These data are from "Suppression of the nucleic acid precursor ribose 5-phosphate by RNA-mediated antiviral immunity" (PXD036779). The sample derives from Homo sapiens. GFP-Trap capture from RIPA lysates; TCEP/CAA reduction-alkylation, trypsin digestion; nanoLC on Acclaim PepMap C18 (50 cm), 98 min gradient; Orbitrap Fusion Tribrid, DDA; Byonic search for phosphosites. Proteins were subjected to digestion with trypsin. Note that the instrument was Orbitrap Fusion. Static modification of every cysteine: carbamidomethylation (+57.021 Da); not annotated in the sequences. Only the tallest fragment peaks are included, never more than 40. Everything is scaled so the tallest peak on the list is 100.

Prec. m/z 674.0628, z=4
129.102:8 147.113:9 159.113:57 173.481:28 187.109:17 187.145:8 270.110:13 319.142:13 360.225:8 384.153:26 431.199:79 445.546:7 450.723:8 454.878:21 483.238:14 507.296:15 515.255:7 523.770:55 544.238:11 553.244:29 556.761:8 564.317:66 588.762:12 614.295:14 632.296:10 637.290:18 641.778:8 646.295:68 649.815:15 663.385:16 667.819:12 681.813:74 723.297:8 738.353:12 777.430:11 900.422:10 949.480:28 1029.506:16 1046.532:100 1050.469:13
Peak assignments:
* 129.10 = y1-H2O
* 147.11 = y1
* 360.23 = y4
* 507.30 = y5
* 1050.47 = b17++
Rank 1: LMYEHNLQRTACNM[Oxidation]TYGSFGGVK
Conf.: 45%
Also possible: LM[Oxidation]YEHNLQRTACNMTYGSFGGVK, 15%; something unlisted, 40%
The site of the modification is ambiguous.
Neutral mass: 2692.222 Da